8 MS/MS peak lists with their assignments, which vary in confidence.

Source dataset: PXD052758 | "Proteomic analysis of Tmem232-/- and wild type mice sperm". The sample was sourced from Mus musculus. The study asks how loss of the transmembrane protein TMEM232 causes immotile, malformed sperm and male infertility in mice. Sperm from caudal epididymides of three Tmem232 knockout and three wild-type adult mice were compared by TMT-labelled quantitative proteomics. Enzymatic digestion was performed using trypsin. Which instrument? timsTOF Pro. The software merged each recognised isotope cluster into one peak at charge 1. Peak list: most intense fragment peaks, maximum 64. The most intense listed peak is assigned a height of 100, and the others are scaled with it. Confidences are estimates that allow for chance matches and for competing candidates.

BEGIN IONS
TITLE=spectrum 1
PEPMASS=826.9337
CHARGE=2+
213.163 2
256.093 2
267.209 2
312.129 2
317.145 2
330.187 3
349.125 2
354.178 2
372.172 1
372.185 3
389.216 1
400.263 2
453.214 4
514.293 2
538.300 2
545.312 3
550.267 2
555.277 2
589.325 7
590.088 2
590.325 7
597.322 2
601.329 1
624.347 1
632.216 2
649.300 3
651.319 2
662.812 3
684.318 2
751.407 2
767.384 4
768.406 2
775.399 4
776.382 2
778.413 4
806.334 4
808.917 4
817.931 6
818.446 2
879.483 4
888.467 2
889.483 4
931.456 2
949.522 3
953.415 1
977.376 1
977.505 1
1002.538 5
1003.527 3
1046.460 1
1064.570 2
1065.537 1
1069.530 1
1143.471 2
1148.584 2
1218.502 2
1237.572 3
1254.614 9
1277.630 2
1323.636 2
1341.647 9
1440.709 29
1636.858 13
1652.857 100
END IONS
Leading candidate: VIVSN(+0.98)HNLADTVQNK
Assignment confidence: high
Precursor error: -0.1 ppm
Cleavages seen: 10 of 14
Stretches of unproven order: V1-I2, T11-V12, Q13-K15
Marked peaks:
213.163  b(2)
372.185  y(3)-NH3
389.216  y(3)
514.293  b(5)
589.325  y(5)
662.812  y(12)-NH3^2+
768.406  y(14)-H2O^2+
775.399  y(7)
817.931  precursor-H2O^2+
888.467  y(8)
949.522  b(9)
1002.538  y(9)
1148.584  b(11)-NH3
1237.572  y(11)-NH3
1254.614  y(11)
1323.636  y(12)-H2O
1341.647  y(12)
1440.709  y(13)

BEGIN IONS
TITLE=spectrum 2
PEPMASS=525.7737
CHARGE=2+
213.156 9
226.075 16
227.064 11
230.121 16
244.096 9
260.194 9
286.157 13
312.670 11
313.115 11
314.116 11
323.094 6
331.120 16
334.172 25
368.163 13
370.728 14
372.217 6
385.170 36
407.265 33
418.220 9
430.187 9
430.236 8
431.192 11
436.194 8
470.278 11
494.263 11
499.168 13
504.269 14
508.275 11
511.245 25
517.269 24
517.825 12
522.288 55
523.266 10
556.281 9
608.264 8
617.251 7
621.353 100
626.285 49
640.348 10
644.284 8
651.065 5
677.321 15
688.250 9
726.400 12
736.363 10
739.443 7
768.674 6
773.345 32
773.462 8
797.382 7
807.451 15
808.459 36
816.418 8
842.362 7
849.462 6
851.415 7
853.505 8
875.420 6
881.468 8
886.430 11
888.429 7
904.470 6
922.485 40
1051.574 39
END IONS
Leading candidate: QDSVVN(+0.98)FLK
Assignment confidence: very high
Precursor error: -6.2 ppm
Cleavages seen: 7 of 8
Stretches of unproven order: L8-K9
Marked peaks:
227.064  b(2)-NH3
244.096  b(2)
260.194  y(2)
313.115  b(3)-H2O
331.120  b(3)
407.265  y(3)
430.187  b(4)
511.245  b(5)-H2O
517.269  precursor-NH3^2+
522.288  y(4)
621.353  y(5)
626.285  b(6)-H2O
644.284  b(6)
773.345  b(7)-H2O
807.451  y(7)
886.430  b(8)-H2O
904.470  y(8)-H2O
922.485  y(8)

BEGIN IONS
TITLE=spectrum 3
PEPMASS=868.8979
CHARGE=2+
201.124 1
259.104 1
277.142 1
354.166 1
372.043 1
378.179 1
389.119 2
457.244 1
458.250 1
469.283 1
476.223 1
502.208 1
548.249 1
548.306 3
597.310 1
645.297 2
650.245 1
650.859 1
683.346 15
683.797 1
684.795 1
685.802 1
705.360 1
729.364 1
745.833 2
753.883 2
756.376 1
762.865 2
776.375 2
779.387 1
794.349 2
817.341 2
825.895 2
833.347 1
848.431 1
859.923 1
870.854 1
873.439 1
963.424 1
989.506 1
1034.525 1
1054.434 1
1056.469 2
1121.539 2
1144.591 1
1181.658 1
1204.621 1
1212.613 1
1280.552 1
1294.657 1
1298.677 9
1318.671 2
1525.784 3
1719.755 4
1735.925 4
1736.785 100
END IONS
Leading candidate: none found

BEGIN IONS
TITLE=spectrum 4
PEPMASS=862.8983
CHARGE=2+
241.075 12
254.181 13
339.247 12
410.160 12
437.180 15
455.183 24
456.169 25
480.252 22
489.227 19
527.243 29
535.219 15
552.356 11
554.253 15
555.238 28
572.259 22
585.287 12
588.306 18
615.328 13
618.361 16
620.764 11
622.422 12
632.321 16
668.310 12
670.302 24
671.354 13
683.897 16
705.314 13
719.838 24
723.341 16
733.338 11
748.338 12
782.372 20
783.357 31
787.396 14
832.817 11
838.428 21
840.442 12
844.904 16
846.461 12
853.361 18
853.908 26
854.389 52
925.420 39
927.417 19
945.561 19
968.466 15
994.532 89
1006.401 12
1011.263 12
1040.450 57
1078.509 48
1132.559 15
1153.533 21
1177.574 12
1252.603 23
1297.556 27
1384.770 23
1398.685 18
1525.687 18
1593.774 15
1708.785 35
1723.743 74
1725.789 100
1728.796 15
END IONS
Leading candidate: QQ(+0.98)SQVLDAMQDSFAR
Assignment confidence: low
Other contenders: QQSQ(+0.98)VLDAMQDSFAR [very low]; Q(+0.98)QSQVLDAMQDSFAR [very low]
Marked peaks under the best match:
455.183  b(4)-H2O
456.169  b(4)-NH3
480.252  y(4)
554.253  b(5)-H2O
555.238  b(5)-NH3
572.259  b(5)
723.341  y(6)
782.372  b(7)-H2O
783.357  b(7)-NH3
853.908  precursor-H2O^2+
854.389  y(7)
925.420  y(8)
1040.450  y(9)
1153.533  y(10)
1252.603  y(11)

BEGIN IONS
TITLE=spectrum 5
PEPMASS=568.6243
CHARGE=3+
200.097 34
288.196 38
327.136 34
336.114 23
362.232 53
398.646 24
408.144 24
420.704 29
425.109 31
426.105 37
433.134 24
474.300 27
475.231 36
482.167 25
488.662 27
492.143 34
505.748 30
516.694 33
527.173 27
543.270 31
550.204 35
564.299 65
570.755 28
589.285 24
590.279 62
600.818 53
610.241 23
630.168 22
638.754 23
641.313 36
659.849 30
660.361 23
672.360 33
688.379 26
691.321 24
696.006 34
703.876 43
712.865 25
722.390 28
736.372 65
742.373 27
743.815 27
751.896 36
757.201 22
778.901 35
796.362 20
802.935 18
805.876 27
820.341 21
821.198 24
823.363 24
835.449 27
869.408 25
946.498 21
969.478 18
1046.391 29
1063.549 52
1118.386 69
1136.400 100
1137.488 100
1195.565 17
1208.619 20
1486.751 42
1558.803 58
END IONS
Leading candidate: FDQLHVEVTASN(+0.98)SKK
Assignment confidence: high
Precursor error: -0.9 ppm
Cleavages seen: 6 of 14
Stretches of unproven order: D2-L4, V6-E7, T9-A10, S11-K15
Marked peaks:
564.299  y(5)
600.818  y(11)^2+
641.313  b(5)
712.865  y(13)-NH3^2+
736.372  y(7)
778.901  y(14)^2+
835.449  y(8)
869.408  b(7)
946.498  y(9)-H2O
1063.549  y(10)

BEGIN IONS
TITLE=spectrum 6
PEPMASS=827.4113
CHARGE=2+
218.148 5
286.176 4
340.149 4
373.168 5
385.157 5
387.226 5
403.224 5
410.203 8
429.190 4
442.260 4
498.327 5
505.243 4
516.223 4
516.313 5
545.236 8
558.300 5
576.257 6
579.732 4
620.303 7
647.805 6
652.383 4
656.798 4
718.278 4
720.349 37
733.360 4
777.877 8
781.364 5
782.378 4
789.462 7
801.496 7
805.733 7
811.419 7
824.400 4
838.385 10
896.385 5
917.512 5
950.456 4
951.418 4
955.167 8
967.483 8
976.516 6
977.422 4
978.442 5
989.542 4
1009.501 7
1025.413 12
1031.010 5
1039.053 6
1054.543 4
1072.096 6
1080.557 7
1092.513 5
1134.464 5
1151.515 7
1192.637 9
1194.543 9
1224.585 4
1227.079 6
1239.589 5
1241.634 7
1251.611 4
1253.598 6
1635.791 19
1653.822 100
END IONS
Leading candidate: no confident match

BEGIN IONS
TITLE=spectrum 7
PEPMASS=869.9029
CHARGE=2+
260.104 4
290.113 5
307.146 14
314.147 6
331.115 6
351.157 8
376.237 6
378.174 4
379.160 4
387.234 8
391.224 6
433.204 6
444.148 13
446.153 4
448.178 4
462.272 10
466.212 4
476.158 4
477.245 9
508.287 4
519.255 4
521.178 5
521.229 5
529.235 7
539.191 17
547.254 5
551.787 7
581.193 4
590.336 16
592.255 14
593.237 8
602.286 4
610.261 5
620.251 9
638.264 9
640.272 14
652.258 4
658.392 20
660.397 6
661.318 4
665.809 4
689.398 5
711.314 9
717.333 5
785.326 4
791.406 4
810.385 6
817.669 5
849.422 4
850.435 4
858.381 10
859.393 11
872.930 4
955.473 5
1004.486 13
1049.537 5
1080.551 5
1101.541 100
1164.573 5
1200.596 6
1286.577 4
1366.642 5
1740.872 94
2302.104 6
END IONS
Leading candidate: FSGSC(+57.02)VPC(+57.02)ADPVAFPK
Assignment confidence: high
Precursor error: +3.3 ppm
Cleavages seen: 6 of 15
Stretches of unproven order: F1-S4, C8-D10, P11-V12, A13-K16
Marked peaks:
379.160  b(4)
462.272  y(4)
521.178  b(5)-H2O
539.191  b(5)
610.261  a(6)
620.251  b(6)-H2O
638.264  b(6)
640.272  int. PC(+57.02)ADPV
658.392  y(6)
1004.486  y(9)
1101.541  y(10)
1200.596  y(11)

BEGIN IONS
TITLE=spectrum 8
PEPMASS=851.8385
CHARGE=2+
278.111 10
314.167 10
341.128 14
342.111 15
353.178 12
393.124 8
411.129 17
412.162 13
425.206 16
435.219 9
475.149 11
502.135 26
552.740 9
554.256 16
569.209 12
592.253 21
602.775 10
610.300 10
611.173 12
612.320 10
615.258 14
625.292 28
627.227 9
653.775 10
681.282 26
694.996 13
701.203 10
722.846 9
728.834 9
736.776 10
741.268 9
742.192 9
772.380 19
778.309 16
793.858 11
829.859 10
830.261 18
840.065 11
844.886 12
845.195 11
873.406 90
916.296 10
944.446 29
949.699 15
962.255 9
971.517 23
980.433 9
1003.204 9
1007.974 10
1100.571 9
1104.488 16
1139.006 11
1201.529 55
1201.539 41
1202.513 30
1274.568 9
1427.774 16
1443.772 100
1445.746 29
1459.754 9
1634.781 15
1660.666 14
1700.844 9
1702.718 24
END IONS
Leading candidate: C(+39.99)PTC(+57.02)PC(+57.02)ATFAEYSR
Assignment confidence: moderate
Marked peaks:
342.111  b(3)
552.740  y(9)^2+
554.256  y(4)
625.292  y(5)
681.282  y(11)^2+
830.261  b(7)
873.406  y(7)
944.446  y(8)
1201.529  y(10)